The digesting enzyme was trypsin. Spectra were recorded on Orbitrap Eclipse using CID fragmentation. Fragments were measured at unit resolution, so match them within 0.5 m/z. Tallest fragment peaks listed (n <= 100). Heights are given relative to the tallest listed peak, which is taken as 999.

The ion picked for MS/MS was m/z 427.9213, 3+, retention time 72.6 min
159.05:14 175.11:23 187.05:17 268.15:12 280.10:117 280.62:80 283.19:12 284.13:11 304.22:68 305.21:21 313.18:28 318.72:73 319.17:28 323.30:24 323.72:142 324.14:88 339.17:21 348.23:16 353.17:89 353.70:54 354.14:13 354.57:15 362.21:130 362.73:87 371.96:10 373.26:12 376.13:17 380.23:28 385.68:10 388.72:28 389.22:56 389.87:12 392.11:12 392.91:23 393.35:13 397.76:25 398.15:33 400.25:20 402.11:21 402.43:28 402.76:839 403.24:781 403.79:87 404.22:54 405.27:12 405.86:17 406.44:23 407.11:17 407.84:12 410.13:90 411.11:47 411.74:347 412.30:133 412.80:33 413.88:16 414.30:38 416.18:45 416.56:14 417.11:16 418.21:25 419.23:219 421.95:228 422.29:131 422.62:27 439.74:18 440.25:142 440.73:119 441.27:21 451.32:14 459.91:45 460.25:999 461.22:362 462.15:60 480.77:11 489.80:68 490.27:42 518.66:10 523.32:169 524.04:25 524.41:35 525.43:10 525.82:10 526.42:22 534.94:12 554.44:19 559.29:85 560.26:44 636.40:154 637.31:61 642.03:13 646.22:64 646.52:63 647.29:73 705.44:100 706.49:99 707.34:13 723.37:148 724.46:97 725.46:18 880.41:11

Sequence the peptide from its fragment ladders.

For the precursor at m/z 427.9213 in charge state 3+, the neutral mass is 1280.742 Da.

Beginning at water plus a proton (19.018), read the y ions from the C-terminus:
y1 175.11: +156.09 = R
y2 304.22: +129.11 = E
y3 403.24: +99.02 = V
y4 460.25: +57.01 = G
y5 559.29: +99.04 = V
Delta mass, final y ion to intact peptide (MH+): 722.46 = a stretch of undetermined residues

b-ion series, N-terminus onward, starting at 1.007 (a proton):
b2 523.32: +522.31 = a gap that fits A + F, or A + M(+15.99), or M + S, after taking off the terminal +304.21 (order open)
b3 636.40: +113.08 = L/I
b4 723.37: +86.97 = S

Result: <gap 522.31>LSVGVER, incomplete where a mass is shown. L is written for L/I.

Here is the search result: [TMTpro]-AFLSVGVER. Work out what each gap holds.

- [TMTpro]-AF: calculated 522.313, observed 522.31
Peptide mass: 1280.741 Da (calculated).

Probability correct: 99%
Peak assignments: {"175.11": "y1", "304.22": "y2", "403.24": "y3", "460.25": "y4", "559.29": "y5", "280.10": "y5^2", "323.72": "y6^2", "380.23": "y7^2", "523.32": "b2", "636.40": "b3", "723.37": "b4", "362.21": "b4^2", "411.74": "b5^2", "440.25": "b6^2", "489.80": "b7^2", "705.44": "b4-H2O", "353.17": "b4-H2O^2", "402.76": "b5-H2O^2", "421.95": "parent-H2O^3", "461.22": "y4 isotope", "637.31": "b3 isotope"}